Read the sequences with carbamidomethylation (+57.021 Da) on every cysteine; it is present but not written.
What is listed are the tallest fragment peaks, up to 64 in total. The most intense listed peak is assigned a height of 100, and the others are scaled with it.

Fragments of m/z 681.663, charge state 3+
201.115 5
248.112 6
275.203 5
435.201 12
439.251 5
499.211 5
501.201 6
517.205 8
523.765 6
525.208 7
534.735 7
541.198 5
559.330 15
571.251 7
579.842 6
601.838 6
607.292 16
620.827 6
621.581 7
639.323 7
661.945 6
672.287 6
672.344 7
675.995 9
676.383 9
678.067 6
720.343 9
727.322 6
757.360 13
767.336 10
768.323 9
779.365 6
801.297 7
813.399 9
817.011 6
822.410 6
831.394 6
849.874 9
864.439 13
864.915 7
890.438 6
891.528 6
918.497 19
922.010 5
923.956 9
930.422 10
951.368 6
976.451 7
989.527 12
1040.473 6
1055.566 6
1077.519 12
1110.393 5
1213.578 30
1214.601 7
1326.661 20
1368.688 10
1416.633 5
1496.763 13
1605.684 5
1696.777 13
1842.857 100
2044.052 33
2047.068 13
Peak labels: 275.203 -> y2, 559.330 -> y4, 1213.578 -> y9, 607.292 -> y9++, 1326.661 -> y10, 1496.763 -> y12, 1842.857 -> y15
Top hit: TVDACGLIHCIEDFHKK (80%)

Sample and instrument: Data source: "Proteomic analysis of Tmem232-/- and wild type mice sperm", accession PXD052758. Organism: Mus musculus. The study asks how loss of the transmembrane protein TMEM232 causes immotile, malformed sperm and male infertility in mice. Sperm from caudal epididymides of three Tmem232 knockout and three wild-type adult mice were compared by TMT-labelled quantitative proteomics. Sample details: material: sperm from caudal epididymis; time: 8 weeks old; multiplexed genotypes: Tmem232 knockout and wild type. The sample was digested using trypsin. The measurements were made on timsTOF Pro. The peak lists were processed by MaxQuant, which moves fragments of known charge to their 1+ m/z.